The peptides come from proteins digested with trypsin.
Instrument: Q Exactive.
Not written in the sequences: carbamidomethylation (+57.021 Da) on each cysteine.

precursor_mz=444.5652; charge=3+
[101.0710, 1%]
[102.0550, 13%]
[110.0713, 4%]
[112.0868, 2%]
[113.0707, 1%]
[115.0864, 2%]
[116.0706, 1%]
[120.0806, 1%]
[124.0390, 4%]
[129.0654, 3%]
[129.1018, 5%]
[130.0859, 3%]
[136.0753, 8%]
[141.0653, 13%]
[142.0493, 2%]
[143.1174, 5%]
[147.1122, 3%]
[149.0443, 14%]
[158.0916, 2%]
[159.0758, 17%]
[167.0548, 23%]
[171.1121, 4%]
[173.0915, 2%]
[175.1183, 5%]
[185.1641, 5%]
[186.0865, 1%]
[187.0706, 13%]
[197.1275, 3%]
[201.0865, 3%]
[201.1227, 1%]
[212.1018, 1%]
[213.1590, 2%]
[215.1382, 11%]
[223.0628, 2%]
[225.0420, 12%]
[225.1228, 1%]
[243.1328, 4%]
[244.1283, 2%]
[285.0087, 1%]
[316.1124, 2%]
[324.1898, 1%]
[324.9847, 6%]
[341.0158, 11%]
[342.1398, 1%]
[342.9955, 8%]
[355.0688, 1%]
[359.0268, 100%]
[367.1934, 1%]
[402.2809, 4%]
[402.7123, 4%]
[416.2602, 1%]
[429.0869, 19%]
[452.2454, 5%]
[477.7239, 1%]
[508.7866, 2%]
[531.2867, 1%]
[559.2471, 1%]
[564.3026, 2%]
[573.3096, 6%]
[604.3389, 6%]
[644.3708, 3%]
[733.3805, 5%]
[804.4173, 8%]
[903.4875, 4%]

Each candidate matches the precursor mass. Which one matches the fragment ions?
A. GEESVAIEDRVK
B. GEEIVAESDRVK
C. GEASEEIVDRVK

The answer is B.

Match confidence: 99%
Identified fragments: {"159.0758": "a2", "187.0706": "b2", "102.0550": "imm E", "804.4173": "y7", "573.3096": "y10++", "604.3389": "y5", "129.1018": "y1-H2O", "452.2454": "y8++", "733.3805": "y6", "402.7123": "y7++", "402.2809": "y3", "903.4875": "y8", "147.1122": "y1", "130.0859": "y1-NH3", "508.7866": "y9++", "564.3026": "y10-H2O++", "112.0868": "imm R-NH3", "316.1124": "b3", "367.1934": "y6++"}